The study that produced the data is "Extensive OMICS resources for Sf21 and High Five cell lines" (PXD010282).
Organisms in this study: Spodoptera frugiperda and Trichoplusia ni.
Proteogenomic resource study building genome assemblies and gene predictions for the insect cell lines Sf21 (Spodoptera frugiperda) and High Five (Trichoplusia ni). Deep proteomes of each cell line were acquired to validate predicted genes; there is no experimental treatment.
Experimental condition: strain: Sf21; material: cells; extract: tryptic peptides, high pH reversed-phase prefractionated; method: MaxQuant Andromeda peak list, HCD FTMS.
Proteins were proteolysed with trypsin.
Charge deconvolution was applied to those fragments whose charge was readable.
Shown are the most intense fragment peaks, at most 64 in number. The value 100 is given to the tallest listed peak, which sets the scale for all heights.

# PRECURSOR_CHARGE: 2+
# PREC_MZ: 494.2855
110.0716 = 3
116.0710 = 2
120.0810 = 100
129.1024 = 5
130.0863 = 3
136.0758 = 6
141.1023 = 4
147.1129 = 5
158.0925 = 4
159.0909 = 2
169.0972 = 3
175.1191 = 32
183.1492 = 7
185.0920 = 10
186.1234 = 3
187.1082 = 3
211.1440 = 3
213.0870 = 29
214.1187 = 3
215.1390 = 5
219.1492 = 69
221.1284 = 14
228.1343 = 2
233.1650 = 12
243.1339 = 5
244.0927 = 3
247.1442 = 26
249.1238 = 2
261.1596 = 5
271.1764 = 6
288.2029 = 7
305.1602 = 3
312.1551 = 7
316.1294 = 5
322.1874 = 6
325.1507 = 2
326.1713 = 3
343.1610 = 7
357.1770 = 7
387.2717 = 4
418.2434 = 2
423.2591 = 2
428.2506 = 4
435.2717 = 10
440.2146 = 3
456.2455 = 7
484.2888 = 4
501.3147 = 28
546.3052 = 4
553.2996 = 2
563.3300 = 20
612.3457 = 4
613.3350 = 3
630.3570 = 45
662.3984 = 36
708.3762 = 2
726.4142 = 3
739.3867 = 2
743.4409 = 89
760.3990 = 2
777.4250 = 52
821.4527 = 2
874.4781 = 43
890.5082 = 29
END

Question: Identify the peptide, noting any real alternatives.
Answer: LPDVQLFR, secure

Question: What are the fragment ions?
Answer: 175.12 y1 +R | 322.19 y2 +F | 435.27 y3 +L | 563.33 y4 +Q | 662.40 y5 +V | 777.43 y6 +D | 874.48 y7 +P | 211.14 b2 +LP | 326.17 b3 +D | 553.30 b5 +VQ | 158.09 y1-NH3 | 305.16 y2-NH3 | 418.24 y3-NH3 | 546.31 y4-NH3 | 760.40 y6-NH3 | 183.15 a2 | 185.09 PD-CO internal | 213.09 PD internal | 228.13 VQ internal | 233.17 LF-CO internal | 261.16 LF internal | 312.16 PDV internal | 343.16 DVQ internal | 440.21 PDVQ internal | 456.25 DVQL internal | 120.08 imm F

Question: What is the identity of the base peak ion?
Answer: m/z: 120.0810 | Ion: imm F | Description: the immonium ion of phenylalanine

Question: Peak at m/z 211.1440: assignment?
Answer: m/z 211.1440 is b2: the first 2 residues (LP), charge 1+.

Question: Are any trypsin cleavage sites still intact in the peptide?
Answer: Zero missed sites.

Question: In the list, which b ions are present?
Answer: b2, b3 and b5.